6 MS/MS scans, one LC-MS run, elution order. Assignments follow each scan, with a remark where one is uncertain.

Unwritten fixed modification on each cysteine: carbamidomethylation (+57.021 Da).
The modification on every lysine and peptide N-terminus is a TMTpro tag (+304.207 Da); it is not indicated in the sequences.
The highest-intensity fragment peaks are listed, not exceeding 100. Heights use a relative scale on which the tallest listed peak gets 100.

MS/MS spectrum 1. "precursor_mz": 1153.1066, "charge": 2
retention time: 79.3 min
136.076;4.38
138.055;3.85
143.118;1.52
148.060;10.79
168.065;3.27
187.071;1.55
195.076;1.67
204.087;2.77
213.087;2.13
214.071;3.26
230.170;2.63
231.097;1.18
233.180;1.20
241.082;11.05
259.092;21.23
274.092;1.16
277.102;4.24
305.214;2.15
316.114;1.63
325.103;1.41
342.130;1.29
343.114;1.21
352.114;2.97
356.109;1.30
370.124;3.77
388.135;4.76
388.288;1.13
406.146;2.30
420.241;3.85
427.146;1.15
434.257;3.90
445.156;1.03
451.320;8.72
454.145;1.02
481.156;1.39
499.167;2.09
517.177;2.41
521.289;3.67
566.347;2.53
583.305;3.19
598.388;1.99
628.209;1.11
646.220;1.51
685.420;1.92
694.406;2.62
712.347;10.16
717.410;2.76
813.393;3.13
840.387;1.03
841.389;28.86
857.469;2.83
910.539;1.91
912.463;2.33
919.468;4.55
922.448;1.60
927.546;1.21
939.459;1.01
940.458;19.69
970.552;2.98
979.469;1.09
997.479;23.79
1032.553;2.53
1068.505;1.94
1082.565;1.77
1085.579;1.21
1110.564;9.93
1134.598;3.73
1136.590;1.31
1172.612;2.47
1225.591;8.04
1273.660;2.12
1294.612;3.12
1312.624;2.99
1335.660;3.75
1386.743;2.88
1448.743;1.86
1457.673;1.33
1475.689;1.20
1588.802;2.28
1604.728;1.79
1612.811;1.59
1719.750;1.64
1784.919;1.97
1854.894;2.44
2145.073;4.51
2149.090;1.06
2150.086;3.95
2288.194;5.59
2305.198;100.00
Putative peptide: ESPVSDLTSDLYQDK
Assignment confidence: 90%
Annotated peaks: 2305.198 precursor; 451.320 y1; 919.468 b6; 136.076 imm Y; 434.257 b1; 1335.660 b10; 521.289 b2; 970.552 y5; 1386.743 y9; 857.469 y4; 717.410 b4; 694.406 y3; 566.347 y2; 1032.553 b7; 1172.612 y7; 1854.894 b14; 1588.802 y11; 305.214 intact tag; 1273.660 y8; 1784.919 y13; 1448.743 b11; 1085.579 y6

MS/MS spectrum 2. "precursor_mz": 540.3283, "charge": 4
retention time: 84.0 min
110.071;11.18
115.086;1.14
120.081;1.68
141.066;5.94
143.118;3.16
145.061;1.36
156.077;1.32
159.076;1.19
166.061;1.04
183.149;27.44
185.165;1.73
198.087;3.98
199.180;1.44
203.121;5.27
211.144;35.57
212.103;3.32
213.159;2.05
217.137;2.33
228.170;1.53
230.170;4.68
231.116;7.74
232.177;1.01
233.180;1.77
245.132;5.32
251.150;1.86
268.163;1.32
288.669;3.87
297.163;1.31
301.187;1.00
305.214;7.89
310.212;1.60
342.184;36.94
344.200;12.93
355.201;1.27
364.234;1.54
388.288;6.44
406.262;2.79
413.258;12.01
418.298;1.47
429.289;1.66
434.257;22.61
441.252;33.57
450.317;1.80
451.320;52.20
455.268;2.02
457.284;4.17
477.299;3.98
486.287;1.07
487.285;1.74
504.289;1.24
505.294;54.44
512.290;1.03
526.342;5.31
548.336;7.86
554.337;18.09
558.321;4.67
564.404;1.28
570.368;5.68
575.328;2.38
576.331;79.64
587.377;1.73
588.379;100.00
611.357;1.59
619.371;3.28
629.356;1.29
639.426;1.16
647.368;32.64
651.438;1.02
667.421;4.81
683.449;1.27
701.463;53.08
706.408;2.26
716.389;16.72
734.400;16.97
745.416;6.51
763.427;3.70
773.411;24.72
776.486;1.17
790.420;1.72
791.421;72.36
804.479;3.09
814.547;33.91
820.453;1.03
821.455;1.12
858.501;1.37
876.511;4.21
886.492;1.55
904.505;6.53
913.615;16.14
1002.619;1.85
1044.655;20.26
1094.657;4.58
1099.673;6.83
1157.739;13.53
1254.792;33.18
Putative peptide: EAAASGLPLMVIIHK
Assignment confidence: 99%
Annotated peaks: 588.379 y2; 576.331 b3; 791.421 b6; 505.294 b2; 701.463 y3; 451.320 y1; 342.184 int. PLM; 211.144 int. LP; 814.547 y4; 441.252 int. PLMV; 1254.792 y8; 647.368 b4; 183.149 int. LP-CO; 773.411 b6-H2O; 434.257 b1; 1044.655 y6; 554.337 int. PLMVI; 734.400 b5; 716.389 b5-H2O; 913.615 y5; 1157.739 y7; 344.200 int. LMV; 110.071 imm H; 305.214 intact tag; 548.336 a3; 231.116 int. MV; 904.505 b7; 141.066 int. AS-H2O; 570.368 y2-H2O; 245.132 int. LM; 203.121 int. MV-CO; 667.421 int. PLMVII; 558.321 b3-H2O; 876.511 a7; 457.284 int. LMVI; 477.299 a2; 763.427 a6; 619.371 a4; 406.262 a1; 217.137 int. LM-CO; 706.408 a5; 213.159 int. VI; 455.268 int. LPLM; 251.150 int. IH; 487.285 b2-H2O; 185.165 int. VI-CO; 886.492 b7-H2O; 364.234 int. IIH; 145.061 int. SG; 268.163 int. GLP; 629.356 b4-H2O; 683.449 y3-H2O; 159.076 int. AS

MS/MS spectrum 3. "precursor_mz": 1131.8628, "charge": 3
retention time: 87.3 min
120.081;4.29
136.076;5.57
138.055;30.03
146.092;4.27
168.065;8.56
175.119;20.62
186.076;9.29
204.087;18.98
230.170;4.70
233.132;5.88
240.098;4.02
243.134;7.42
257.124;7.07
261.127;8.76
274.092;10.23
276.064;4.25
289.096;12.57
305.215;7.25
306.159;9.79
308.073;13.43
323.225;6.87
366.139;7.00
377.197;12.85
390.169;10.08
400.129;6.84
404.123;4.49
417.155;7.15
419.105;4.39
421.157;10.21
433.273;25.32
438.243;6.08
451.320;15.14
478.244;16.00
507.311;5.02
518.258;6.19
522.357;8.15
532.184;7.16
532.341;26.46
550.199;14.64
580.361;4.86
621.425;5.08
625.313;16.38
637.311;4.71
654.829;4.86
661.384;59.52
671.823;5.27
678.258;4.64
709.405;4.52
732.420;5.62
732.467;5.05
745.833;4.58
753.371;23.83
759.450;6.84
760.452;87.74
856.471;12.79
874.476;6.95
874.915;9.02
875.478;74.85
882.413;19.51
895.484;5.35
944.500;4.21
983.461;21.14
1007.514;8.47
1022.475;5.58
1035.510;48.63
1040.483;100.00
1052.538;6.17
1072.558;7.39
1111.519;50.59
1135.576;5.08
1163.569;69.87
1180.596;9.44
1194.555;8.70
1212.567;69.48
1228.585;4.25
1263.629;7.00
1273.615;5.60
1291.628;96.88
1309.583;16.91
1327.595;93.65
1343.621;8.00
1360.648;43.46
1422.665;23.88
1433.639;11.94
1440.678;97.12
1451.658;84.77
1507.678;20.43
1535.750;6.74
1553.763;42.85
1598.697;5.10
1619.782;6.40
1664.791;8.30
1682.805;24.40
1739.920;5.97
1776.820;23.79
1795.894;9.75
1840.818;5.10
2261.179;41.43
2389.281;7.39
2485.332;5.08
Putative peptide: QVEVDCQQCM[+15.9949]LEILDTAGTEQFTAMR
Assignment confidence: 99%
Annotated peaks: 1040.483 y9; 1440.678 y13; 1291.628 b8; 1327.595 y12; 760.452 b4; 1451.658 b9; 875.478 b5; 1163.569 b7; 1212.567 y11; 661.384 b3; 1111.519 y10; 1035.510 b6; 1553.763 y14; 532.341 b2; 433.273 b1; 1682.805 y15; 1422.665 y13-H2O; 753.371 y6; 1776.820 b12-CH4SO; 983.461 y8; 175.119 y1; 882.413 y7; 1309.583 y12-H2O; 625.313 y5; 478.244 y4; 550.199 int. CM[+15.9949]LE; 308.073 int. CM[+15.9949]; 377.197 y3; 289.096 int. CQ; 1433.639 b9-H2O; 421.157 int. CM[+15.9949]L; 390.169 int. M[+15.9949]LE; 306.159 y2; 1795.894 y16; 261.127 int. M[+15.9949]L; 1194.555 y11-H2O; 1007.514 a6; 1664.791 y15-H2O; 243.134 int. LE; 305.215 intact tag; 532.184 int. DCQQ; 417.155 int. CQQ; 257.124 int. QQ; 1263.629 a8; 1535.750 y14-H2O; 233.132 int. M[+15.9949]L-CO; 1273.615 b8-H2O; 1022.475 y9-H2O; 1840.818 b12; 1598.697 b10; 1135.576 a7; 404.123 int. DCQ; 120.081 imm F; 276.064 int. DC

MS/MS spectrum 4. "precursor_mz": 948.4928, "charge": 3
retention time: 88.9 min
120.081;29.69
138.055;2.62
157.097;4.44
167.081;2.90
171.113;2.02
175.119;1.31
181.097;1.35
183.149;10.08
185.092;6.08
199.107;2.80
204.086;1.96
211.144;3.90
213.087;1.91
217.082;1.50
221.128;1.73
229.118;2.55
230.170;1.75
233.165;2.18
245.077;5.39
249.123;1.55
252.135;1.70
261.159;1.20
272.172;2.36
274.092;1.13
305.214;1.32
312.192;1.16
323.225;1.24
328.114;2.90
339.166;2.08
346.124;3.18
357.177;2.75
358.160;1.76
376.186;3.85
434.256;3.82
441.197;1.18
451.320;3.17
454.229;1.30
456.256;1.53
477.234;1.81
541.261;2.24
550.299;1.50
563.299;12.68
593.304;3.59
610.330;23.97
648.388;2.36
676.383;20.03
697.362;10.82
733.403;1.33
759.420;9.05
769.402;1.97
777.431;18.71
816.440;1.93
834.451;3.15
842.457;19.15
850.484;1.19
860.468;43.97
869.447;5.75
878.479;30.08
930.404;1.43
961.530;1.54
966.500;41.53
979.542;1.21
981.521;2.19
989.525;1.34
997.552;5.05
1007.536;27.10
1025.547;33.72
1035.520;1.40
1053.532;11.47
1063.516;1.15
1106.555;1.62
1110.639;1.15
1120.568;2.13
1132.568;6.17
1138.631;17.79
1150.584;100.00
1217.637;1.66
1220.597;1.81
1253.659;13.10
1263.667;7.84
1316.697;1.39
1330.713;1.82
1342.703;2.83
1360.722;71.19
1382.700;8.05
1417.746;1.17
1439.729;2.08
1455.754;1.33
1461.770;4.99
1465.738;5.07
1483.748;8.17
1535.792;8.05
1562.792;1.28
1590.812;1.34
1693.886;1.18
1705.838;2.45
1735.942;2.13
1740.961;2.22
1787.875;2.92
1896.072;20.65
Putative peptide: EEITTFIDETPLPSPTASPGPSPR
Assignment confidence: 99%
Annotated peaks: 1150.584 y12; 1360.722 y14; 860.468 b5-H2O; 966.500 y10; 1025.547 b6; 878.479 b5; 120.081 imm F; 1007.536 b6-H2O; 610.330 y6; 676.383 b3; 777.431 b4; 1138.631 b7; 1253.659 b8; 563.299 b2; 1053.532 y11; 697.362 y7; 183.149 int. PL-CO; 759.420 b4-H2O; 1483.748 b10; 1382.700 b9; 1263.667 y13; 1132.568 y12-H2O; 185.092 int. PS; 869.447 y9; 245.077 int. DE; 1465.738 b10-H2O; 997.552 a6; 1461.770 y15; 157.097 int. PS-CO; 211.144 int. PL; 376.186 y8-NH3++; 434.256 b1; 593.304 y6-NH3; 346.124 int. DET; 167.081 int. PS-H2O; 328.114 int. DET-H2O; 1342.703 y14-H2O; 199.107 int. TP; 357.177 int. SPTA; 229.118 int. ID; 1705.838 y17; 272.172 y2; 648.388 a3; 541.261 int. PSPTAS; 233.165 int. FI-CO; 339.166 int. SPGP; 171.113 int. TP-CO; 477.234 int. TFID; 358.160 int. IDE; 221.128 int. TF-CO; 252.135 int. PGP; 249.123 int. TF; 456.256 y4; 217.082 int. DE-CO; 1035.520 y11-H2O; 181.097 int. TP-H2O; 1590.812 y16; 1455.754 a10; 305.214 intact tag; 175.119 y1; 454.229 int. PSPTA; 1562.792 b11-H2O; 261.159 int. FI; 850.484 a5; 1693.886 b12; 312.192 int. TPL; 1110.639 a7

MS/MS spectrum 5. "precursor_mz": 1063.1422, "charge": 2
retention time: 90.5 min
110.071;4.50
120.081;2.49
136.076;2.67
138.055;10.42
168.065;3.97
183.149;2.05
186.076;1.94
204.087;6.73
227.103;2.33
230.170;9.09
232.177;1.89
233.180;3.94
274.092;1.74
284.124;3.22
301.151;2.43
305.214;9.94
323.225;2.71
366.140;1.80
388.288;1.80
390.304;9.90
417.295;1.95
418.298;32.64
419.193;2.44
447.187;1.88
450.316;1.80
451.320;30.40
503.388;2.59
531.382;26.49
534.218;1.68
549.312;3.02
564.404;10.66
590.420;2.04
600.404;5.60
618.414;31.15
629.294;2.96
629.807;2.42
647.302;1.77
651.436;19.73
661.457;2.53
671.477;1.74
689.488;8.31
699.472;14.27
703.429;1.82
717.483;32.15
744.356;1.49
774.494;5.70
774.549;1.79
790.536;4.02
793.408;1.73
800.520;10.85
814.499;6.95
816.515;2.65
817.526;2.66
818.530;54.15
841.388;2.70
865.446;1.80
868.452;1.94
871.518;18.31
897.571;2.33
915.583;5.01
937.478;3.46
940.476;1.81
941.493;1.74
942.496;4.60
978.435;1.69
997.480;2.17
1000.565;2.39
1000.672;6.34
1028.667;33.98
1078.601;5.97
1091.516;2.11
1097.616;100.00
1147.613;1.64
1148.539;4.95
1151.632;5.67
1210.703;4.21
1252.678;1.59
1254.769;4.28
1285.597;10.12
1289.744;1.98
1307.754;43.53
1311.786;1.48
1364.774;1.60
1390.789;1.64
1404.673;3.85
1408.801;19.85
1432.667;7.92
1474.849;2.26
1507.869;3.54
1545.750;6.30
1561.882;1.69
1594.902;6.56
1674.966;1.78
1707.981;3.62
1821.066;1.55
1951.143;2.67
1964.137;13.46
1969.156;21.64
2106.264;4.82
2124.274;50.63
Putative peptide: LLSVTPIPEGYSIK
Assignment confidence: 99%
Annotated peaks: 1097.616 y7; 818.530 b5; 1307.754 y9; 1028.667 b7; 418.298 b1; 717.483 b4; 618.414 b3; 451.320 y1; 531.382 b2; 1408.801 y10; 651.436 y3; 871.518 y5; 699.472 b4-H2O; 800.520 b5-H2O; 564.404 y2; 305.214 intact tag; 390.304 a1; 689.488 a4; 814.499 y4; 1594.902 y12; 1000.672 a7; 600.404 b3-H2O; 915.583 b6; 1254.769 b9; 1210.703 y8; 790.536 a5; 1707.981 y13; 1507.869 y11; 284.124 int. PEG; 549.312 y7++; 136.076 imm Y; 503.388 a2; 1000.565 y6; 227.103 int. PE; 897.571 b6-H2O; 1474.849 b11; 590.420 a3; 1289.744 y9-H2O; 447.187 int. PEGY; 1674.966 b13; 647.302 int. PEGYSI; 1561.882 b12; 534.218 int. PEGYS; 1390.789 y10-H2O; 1311.786 b10

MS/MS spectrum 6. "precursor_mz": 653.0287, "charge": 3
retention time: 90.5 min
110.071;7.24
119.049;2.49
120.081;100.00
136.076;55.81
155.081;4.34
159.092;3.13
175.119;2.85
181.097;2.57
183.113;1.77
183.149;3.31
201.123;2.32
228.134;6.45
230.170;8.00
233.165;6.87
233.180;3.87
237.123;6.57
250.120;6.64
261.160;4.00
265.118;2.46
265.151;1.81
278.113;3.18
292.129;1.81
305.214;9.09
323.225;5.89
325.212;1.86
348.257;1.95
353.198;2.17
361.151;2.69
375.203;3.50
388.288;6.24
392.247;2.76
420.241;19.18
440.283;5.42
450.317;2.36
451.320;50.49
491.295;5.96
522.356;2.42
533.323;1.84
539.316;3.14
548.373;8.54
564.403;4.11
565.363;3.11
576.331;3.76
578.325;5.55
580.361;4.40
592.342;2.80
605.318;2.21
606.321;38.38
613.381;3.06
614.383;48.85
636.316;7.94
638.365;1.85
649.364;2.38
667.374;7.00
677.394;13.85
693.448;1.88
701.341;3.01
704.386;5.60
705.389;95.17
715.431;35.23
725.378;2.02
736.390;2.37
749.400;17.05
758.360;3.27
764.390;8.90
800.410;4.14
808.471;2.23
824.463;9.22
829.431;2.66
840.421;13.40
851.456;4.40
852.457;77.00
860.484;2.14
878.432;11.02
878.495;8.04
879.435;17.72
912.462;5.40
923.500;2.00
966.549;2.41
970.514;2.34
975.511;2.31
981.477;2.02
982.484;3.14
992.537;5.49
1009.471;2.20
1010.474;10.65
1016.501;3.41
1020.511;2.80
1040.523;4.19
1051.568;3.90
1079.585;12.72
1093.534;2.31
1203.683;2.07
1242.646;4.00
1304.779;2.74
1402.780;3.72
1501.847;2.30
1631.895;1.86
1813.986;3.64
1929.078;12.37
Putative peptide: DWVFINYTYK
Assignment confidence: 50%
Other candidates: DWVFLNYTYK (confidence 50%)
Leucine and isoleucine cannot be told apart here.
Annotated peaks (first sequence): 120.081 imm F; 705.389 b3; 852.457 b4; 136.076 imm Y; 451.320 y1; 614.383 y2; 606.321 b2; 715.431 y3; 420.241 b1; 677.394 a3; 1079.585 b6; 824.463 a4; 305.214 intact tag; 878.495 y4; 667.374 y8-H2O++; 233.165 int. FI-CO; 250.120 int. NY-CO; 237.123 int. YT-CO; 228.134 int. IN; 578.325 a2; 992.537 y5; 261.160 int. FI; 1242.646 b7; 375.203 int. FIN; 278.113 int. NY; 159.092 imm W; 392.247 a1; 265.118 int. YT; 975.511 y5-NH3; 860.484 y4-H2O

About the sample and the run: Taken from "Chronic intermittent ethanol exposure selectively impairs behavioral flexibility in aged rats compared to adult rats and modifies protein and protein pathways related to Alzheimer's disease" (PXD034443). Origin (species): Rattus norvegicus. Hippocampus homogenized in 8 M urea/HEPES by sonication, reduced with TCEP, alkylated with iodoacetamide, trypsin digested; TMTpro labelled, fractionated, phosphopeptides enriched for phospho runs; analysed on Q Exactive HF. Experimental condition: material: hippocampus; time: young adult (8 weeks old at start); tmt mix: ethanol gavage and water gavage rats; fraction: 17. Protein digestion was performed with trypsin. Data were collected on Q Exactive HF.